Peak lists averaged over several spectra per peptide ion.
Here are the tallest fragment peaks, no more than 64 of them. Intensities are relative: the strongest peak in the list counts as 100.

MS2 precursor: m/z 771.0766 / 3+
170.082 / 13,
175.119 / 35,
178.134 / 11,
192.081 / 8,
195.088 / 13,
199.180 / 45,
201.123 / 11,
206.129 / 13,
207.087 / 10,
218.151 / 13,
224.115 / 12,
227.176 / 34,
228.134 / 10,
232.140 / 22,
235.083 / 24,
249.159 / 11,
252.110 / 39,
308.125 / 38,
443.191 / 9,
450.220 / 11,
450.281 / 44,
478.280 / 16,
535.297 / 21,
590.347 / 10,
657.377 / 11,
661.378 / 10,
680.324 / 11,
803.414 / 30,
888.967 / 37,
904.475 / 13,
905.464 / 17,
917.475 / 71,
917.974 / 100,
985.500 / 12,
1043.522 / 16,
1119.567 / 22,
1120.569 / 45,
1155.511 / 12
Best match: LLNHGPTVLITSFDEQSQRR
Chance of being right: 90%
Alternatives: nothing close
Intensity explained: 59%; Protein match: Uncharacterized protein YddH (yddH, P76121); Position in protein: 15-34
Annotation: y1 (175.119); int(HG) (195.088); a2 (199.180); int(TV) (201.123); int(NH-CO) (224.115); b2 (227.176); int(LN) (228.134); int(NH) (252.110); a4 (450.281); b4 (478.280); b5 (535.297); y6 (803.414); y15(2+) (888.967); y16(2+) (917.475); b17-H2O(2+) (917.974)

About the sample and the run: The material is from Escherichia coli. Fragment ions were generated by HCD.